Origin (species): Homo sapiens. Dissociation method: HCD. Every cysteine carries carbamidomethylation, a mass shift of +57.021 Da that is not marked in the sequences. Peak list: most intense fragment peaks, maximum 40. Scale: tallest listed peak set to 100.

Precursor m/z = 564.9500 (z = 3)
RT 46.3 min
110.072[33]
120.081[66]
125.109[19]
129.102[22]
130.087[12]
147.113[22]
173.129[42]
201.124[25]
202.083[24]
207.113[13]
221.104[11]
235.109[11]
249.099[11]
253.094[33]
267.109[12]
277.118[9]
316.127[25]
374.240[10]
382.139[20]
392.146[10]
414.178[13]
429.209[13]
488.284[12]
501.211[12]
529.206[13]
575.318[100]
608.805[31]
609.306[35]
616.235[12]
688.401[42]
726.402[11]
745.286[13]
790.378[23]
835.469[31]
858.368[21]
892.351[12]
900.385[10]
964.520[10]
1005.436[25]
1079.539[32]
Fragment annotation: 110.072 (H immonium), 120.081 (F immonium), 129.102 (y1-H2O), 130.087 (y1-NH3), 147.113 (y1), 173.129 (a2), 201.124 (b2), 202.083 (internal-SN), 207.113 (internal-SF-CO), 235.109 (internal-SF), 249.099 (internal-EH-H2O), 253.094 (internal-HD), 267.109 (internal-EH), 277.118 (internal-FE), 316.127 (internal-SNN), 374.240 (y3), 382.139 (internal-EHD), 392.146 (internal-DEF), 414.178 (internal-FEH), 429.209 (internal-LSNN), 488.284 (y4), 501.211 (internal-SFEH), 529.206 (internal-FEHD), 575.318 (y5), 608.805 (y10²⁺), 609.306 (y10²⁺ 13C), 688.401 (y6), 790.378 (y13²⁺), 835.469 (y7), 858.368 (b7), 964.520 (y8), 1005.436 (b8), 1079.539 (y9)
Peptide: LSFEHDEFLSNNLK
Chance of being right: 0.99
Competing matches: -
Modifications: none
Formula: C76H113N19O25
Explained intensity: 90%
Cleavages seen: 11 of 13